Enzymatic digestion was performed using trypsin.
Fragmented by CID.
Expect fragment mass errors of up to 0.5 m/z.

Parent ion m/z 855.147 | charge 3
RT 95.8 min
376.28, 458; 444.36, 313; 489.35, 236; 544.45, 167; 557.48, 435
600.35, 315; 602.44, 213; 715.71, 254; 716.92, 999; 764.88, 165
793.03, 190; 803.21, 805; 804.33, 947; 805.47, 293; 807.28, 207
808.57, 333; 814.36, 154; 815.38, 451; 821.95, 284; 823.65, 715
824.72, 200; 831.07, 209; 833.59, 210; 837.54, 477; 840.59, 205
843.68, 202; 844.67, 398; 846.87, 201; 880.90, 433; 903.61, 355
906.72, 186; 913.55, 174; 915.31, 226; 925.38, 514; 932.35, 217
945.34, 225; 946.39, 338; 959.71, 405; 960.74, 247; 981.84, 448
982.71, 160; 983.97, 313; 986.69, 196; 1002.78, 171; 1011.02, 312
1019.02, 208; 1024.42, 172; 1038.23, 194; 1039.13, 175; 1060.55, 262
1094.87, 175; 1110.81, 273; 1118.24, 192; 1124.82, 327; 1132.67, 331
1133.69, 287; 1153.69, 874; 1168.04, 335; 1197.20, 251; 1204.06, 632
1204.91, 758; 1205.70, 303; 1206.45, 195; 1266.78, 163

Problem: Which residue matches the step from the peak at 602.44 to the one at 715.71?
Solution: The spacing of 113.27 matches leucine or isoleucine (L/I), whose residue mass is 113.08.

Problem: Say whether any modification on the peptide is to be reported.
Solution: Yes, specifically a TMT 6/10/11-plex tag on the N-terminus, a TMT 6/10/11-plex tag on K10 and a TMT 6/10/11-plex tag on K17.

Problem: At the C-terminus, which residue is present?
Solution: K, lysine.

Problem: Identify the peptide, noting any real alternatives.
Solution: [TMT6plex]-SQVMEVGGDK[TMT6plex]DDEIILK[TMT6plex] (99%)

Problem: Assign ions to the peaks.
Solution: 376.28: y1+, 489.35: y2+, 602.44: y3+, 715.71: y4+, 844.67: y5+, 959.71: y6+, 716.92: y8++, 831.07: y11++, 880.90: y12++, 945.34: y13++, 1011.02: y14++, 1060.55: y15++, 544.45: b3+, 903.61: b6+, 1132.67: b9+, 803.21: b11++, 925.38: b13++, 981.84: b14++, 1038.23: b15++, 1094.87: b16++, 960.74: y6+ 13C, 1133.69: b9+ 13C

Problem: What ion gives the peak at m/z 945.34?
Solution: m/z 945.34: y13++, the last 13 residues (EVGGDKDDEIILK), charge 2+.

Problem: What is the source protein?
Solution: MKI67 FHA domain-interacting nucleolar phosphoprotein (Nifk, Q91VE6), residues 270 to 286.